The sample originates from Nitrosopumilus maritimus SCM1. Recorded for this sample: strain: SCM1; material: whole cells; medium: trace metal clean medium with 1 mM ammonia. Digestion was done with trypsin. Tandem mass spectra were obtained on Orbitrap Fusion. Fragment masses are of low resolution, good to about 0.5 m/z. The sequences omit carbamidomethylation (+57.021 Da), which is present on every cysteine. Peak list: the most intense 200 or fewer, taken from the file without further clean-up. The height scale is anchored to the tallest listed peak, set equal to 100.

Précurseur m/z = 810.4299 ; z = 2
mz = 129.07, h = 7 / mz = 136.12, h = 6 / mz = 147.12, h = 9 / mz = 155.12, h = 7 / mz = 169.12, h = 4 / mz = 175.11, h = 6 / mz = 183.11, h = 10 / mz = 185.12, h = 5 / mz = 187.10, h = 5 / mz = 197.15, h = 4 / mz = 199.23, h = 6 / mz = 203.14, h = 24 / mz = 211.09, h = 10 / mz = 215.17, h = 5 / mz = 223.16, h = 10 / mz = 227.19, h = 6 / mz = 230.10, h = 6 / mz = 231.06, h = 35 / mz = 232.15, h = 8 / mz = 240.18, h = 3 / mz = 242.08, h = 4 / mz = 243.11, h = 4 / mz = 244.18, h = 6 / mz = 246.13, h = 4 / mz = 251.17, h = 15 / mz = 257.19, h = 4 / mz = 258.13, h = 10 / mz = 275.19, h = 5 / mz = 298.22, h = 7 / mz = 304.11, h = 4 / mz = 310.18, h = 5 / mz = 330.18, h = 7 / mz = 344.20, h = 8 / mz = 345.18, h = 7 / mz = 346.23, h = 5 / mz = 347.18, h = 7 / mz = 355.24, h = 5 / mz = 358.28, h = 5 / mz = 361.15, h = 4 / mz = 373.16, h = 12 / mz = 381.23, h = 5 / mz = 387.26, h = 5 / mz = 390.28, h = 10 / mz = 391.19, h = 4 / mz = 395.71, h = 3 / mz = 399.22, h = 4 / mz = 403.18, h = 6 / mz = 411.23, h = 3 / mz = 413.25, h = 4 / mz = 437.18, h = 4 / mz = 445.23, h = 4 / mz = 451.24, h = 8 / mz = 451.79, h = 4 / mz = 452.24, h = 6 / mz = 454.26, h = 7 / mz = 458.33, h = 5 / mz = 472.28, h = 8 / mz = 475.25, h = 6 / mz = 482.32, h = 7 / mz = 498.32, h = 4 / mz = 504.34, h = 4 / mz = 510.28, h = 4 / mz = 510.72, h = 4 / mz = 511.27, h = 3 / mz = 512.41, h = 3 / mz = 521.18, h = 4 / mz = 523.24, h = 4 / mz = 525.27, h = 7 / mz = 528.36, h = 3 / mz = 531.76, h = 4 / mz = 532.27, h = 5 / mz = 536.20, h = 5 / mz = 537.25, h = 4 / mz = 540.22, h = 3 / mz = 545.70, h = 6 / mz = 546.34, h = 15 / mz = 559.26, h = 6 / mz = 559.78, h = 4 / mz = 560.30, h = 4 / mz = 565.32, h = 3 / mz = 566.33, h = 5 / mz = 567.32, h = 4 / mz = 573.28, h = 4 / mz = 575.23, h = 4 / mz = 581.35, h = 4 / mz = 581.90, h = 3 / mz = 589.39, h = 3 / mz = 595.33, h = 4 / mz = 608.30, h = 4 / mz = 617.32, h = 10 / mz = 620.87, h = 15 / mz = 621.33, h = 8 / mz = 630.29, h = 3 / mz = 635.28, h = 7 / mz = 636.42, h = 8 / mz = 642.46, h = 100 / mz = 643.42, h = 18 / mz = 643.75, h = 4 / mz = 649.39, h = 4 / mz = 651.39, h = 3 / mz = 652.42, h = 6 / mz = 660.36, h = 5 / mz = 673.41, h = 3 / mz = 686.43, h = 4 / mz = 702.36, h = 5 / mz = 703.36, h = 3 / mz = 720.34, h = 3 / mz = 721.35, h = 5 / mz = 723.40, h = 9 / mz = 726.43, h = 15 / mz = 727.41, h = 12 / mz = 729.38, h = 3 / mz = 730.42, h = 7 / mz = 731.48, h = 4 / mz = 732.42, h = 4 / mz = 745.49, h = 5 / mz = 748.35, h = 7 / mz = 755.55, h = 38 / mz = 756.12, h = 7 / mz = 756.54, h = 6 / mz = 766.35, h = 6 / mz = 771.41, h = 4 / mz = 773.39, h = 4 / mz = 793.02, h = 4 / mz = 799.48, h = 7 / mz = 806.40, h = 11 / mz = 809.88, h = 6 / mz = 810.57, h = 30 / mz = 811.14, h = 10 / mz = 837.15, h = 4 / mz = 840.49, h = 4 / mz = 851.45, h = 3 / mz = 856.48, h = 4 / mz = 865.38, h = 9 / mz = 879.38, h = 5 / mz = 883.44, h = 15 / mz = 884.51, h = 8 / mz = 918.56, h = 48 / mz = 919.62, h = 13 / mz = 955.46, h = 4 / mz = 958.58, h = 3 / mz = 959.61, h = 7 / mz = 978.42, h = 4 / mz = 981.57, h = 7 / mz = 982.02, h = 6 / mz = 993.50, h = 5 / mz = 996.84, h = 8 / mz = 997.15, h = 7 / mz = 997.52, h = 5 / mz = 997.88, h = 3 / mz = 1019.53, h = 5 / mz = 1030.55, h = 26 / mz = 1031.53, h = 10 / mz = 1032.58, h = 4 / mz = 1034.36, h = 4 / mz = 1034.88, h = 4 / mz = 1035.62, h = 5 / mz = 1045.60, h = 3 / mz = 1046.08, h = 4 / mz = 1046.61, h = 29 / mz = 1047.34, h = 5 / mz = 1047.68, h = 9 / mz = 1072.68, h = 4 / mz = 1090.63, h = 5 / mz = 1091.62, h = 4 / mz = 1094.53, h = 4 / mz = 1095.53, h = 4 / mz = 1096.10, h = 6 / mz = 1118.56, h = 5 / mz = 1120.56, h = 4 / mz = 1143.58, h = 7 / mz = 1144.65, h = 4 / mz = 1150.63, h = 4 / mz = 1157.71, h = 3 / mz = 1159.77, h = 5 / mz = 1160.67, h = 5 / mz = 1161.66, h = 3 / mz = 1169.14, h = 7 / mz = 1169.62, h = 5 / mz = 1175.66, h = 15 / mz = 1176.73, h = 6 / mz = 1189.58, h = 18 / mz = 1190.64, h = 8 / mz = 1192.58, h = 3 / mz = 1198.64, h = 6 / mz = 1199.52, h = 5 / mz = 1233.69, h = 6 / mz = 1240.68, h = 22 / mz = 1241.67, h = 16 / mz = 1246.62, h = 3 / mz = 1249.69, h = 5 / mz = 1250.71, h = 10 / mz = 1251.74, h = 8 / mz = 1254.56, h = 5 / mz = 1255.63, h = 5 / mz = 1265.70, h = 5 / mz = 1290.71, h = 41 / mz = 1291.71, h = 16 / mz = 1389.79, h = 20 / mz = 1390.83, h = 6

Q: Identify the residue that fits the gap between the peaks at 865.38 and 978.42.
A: For a gap of 113.04, the match is leucine or isoleucine (L/I), with residue mass 113.08.

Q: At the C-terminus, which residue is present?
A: Arginine [R].

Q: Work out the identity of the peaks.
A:
175.11: y1 +R
458.33: y4 +IIG
642.46: y6 +PS
755.55: y7 +I
918.56: y8 +Y
1046.61: y9 +Q
1175.66: y10 +E
1290.71: y11 +D
1389.79: y12 +V
231.06: b2 +VM
330.18: b3 +V
445.23: b4 +D
702.36: b6 +EQ
865.38: b7 +Y
978.42: b8 +I
215.17: y2-NH3
528.36: y5-NH3
1157.71: y10-H2O
203.14: a2
546.34: a5
136.12: imm(Y)
643.42: y6 isotope
919.62: y8 isotope
1176.73: y10 isotope
1291.71: y11 isotope
1390.83: y12 isotope

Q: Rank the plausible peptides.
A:
* VMVDEQYIPSIIGR (99%)

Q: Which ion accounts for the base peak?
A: m/z 642.46 is y6: the last 6 residues (PSIIGR), charge 1+.

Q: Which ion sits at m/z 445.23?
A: The ion at m/z 445.23 is b4, corresponding to the first 4 residues (VMVD), charge 1+.

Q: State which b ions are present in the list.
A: b2, b3, b4, b6, b7 and b8.

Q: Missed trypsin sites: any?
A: No, none.